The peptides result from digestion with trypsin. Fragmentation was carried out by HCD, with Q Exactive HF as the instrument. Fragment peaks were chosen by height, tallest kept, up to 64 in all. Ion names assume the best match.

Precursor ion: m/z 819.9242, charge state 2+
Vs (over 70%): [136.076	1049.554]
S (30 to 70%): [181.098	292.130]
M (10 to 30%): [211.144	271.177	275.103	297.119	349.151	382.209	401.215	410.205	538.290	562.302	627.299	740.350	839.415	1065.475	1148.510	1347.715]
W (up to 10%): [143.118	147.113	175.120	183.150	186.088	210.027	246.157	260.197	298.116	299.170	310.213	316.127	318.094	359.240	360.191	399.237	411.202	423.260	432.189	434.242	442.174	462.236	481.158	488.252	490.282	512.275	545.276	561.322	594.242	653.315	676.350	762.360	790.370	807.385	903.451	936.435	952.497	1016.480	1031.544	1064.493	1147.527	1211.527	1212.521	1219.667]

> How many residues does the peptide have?
It has 15 residues.

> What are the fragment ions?
y1 (147.113), y2 (260.197), y3 (423.260), y4 (538.290), y5 (653.315), y6 (740.350), y7 (839.415), y8 (952.497), y9 (1049.554), y11 (1219.667), y13 (1347.715), b2 (292.130), b3 (349.151), y7-H2O(2+) (411.202), y9-H2O (1031.544), b2-NH3 (275.103), internal-IP-CO (183.150), internal-QG (186.088), internal-IP (211.144), internal-GAGI (299.170), internal-PLV (310.213), internal-SDD (318.094), internal-SDDY (481.158), internal-PLVSD (512.275), internal-PLVSDD (627.299), imm(Y) (136.076)

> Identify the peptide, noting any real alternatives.
YQGAGIPLVSDDYLK (high, 99%)